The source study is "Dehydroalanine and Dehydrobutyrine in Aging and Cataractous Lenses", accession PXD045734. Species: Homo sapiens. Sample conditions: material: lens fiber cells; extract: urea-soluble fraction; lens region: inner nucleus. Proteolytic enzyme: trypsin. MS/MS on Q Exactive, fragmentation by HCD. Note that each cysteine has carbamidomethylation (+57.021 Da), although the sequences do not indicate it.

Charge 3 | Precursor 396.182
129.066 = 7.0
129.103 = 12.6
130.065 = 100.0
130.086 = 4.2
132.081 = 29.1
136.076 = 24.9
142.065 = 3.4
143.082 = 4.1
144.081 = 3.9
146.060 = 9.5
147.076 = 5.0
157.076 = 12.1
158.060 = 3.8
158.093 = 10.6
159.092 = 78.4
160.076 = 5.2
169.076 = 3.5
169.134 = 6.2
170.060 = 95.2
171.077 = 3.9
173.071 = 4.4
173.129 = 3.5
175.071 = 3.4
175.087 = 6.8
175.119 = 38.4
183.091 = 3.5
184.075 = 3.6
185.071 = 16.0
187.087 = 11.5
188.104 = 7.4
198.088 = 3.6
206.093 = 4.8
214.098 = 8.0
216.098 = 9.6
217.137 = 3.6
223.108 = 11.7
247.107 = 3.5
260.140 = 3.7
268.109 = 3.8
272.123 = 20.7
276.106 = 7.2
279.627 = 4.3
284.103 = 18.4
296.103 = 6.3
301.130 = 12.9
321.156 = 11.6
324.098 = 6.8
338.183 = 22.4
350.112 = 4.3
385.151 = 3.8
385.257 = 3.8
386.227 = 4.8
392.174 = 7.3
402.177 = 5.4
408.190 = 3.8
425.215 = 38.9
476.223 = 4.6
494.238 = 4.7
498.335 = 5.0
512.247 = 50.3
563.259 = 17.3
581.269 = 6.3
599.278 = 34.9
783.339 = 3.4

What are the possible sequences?
* WNTWSSSYR, high

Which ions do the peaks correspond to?
Y immonium at 136.076, SS-CO internal at 147.076, y_1-NH3 at 158.093, W immonium at 159.092, SS internal at 175.071, y_1 at 175.119, NT-CO internal at 188.104, NT-H2O internal at 198.088, NT internal at 216.098, b_2-NH3 at 284.103, b_2 at 301.130, y_2-NH3 at 321.156, y_2 at 338.183, b_3-NH3 at 385.151, b_3 at 402.177, y_3-NH3 at 408.190, y_3 at 425.215, y_4-H2O at 494.238, y_4 at 512.247, y_5-H2O at 581.269, y_5 at 599.278

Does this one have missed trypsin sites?
No.

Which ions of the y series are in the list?
y1, y2, y3, y4 and y5.

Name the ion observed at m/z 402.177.
m/z 402.177: b_3, the first 3 residues (WNT), charge 1+.

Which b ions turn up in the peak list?
b2 and b3.